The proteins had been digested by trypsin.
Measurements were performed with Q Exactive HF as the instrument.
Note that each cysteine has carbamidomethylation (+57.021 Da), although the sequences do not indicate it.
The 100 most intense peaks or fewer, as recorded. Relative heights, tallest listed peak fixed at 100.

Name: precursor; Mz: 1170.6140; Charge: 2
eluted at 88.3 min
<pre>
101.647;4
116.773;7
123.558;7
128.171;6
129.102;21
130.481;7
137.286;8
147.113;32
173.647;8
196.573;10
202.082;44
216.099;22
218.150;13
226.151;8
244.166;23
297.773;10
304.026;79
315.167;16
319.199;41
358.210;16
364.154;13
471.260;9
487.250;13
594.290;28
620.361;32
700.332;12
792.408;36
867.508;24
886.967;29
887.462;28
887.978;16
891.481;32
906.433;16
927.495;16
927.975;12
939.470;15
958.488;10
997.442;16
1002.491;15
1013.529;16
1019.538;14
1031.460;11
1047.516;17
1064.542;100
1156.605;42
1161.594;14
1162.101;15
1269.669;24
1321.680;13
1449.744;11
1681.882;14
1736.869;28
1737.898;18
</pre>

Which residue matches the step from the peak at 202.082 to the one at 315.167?
The peaks are 113.085 apart, matching leucine or isoleucine (L/I) with residue mass 113.084.

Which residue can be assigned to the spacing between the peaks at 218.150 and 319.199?
A gap of 101.049 fits threonine (T), residue mass 101.048.

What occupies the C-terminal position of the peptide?
Lysine [K].

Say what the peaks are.
y1 147.113
y2 218.150
y3 319.199
y6 620.361
y8 792.408
y9 891.481
y10 1019.538
y11 1156.605
y12 1269.669
y16 1681.882
y18++ 927.495
y20++ 1013.529
b2 202.082
b3 315.167
b5 487.250
b13 1321.680
b14 1449.744
y1-H2O 129.102
p-H2O++ 1161.594
p-H2O++ M+1 1162.101

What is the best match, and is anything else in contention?
SNLTATAGNQILHQVGDTSITAK
Estimated confidence: 99%
Other contenders: none in contention

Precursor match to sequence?
Computed m/z 1170.6113, giving +2.3 ppm error.